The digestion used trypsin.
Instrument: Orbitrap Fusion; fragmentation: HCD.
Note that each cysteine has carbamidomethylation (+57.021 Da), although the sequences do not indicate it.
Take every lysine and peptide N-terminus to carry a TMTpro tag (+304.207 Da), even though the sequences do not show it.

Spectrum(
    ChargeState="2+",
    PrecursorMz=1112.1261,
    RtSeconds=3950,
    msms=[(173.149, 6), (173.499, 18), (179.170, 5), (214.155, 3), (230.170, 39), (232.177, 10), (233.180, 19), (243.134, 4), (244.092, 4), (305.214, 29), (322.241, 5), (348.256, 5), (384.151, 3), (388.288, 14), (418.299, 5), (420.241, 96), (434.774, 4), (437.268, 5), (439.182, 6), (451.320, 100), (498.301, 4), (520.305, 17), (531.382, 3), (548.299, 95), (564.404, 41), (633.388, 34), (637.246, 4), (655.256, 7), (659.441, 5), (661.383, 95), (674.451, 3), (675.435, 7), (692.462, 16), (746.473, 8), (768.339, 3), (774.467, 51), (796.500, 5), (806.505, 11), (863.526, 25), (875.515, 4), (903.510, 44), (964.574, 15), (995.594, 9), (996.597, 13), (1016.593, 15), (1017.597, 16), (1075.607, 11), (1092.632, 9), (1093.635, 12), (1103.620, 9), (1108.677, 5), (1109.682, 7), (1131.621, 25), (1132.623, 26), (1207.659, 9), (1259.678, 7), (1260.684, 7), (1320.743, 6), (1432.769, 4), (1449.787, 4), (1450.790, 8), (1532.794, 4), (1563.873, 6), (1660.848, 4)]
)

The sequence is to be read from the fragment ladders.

For precursor m/z 1112.1261 and charge 2+: neutral mass 2222.238 Da.

The y ions, taken from the C-terminus, build up from water plus a proton (19.018):
y1 451.320: +432.302 = K(+304.21)
y2 564.404: +113.084 = L/I
y3 692.462: +128.058 = Q
y4 806.505: +114.043 = N
y5 863.526: +57.021 = G
y6 964.574: +101.048 = T
y7 1092.632: +128.058 = Q
y8 1207.659: +115.027 = D
y9 1320.743: +113.084 = L/I
y10 1449.787: +129.044 = E
Last y -> MH+ (whole peptide): 773.46 = unidentified residues

b ions: N-terminus first, starting mass one proton (1.007):
b1 420.241: +419.234 = D with the terminal +304.21
b2 548.299: +128.058 = Q
b3 661.383: +113.084 = L/I
b4 774.467: +113.084 = L/I
b5 903.510: +129.043 = E
b6 1016.593: +113.083 = L/I
b7 1131.621: +115.028 = D
b8 1259.678: +128.057 = Q

The peptide comes out as DQIIELDQTGNQLK, calculated mass 2222.240 Da. The mass differences alone cannot distinguish L from I.

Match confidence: 0.99
Marked peaks: 243.134 (internal IE); 244.092 (internal DQ); 305.214 (tag ion); 420.241 (b1+); 451.320 (y1+); 520.305 (a2+); 548.299 (b2+); 564.404 (y2+); 633.388 (a3+); 661.383 (b3+); 674.451 (y3-H2O+); 675.435 (y3-NH3+); 692.462 (y3+); 746.473 (a4+); 774.467 (b4+); 806.505 (y4+); 863.526 (y5+); 875.515 (a5+); 903.510 (b5+); 964.574 (y6+); 1016.593 (b6+); 1017.597 (b6+ M+1); 1075.607 (y7-NH3+); 1092.632 (y7+); 1093.635 (y7+ M+1); 1103.620 (parent-NH3++); 1131.621 (b7+); 1132.623 (b7+ M+1); 1207.659 (y8+); 1259.678 (b8+); 1260.684 (b8+ M+1); 1320.743 (y9+); 1432.769 (y10-NH3+); 1449.787 (y10+)